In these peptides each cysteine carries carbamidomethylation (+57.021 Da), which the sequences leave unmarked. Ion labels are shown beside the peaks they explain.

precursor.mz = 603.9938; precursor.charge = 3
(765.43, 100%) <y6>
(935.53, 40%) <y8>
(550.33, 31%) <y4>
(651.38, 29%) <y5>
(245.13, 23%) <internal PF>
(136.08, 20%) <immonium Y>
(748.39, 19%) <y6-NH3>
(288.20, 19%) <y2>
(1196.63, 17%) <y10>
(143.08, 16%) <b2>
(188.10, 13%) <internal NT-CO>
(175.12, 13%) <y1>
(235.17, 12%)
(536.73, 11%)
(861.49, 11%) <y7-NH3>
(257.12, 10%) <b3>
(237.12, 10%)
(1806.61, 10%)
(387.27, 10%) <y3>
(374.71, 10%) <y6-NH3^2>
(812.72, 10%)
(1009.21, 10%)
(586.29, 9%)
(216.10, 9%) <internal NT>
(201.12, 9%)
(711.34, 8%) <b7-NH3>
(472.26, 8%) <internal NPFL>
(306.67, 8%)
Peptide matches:
  AANPFLNFGINTYVIR (99%)
Modified residues: none
Elemental formula: C85H128N22O22
Calculated monoisotopic mass: 1808.9574 Da
Mass error: +1.2 ppm
Intensity explained: 82%
Bond coverage: 10 of 15
Taxon: Flavobacterium johnsoniae
Precursor neutral mass: 1808.960 Da

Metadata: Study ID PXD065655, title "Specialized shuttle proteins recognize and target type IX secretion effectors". Organism(s): Flavobacterium johnsoniae. Conditions of this sample: strain: CJ1827 (streptomycin-resistant derivative of ATCC 17061); material: cell lysate; medium: Casitone Yeast Extract (CYE); extract: anti-GFP co-immunoprecipitation after DSSO cross-linking. Cleaved with trypsin. The peptides were measured on Q Exactive Plus. These are deconvoluted peaks, so an ion of higher charge, the precursor included, can appear at its 1+ m/z.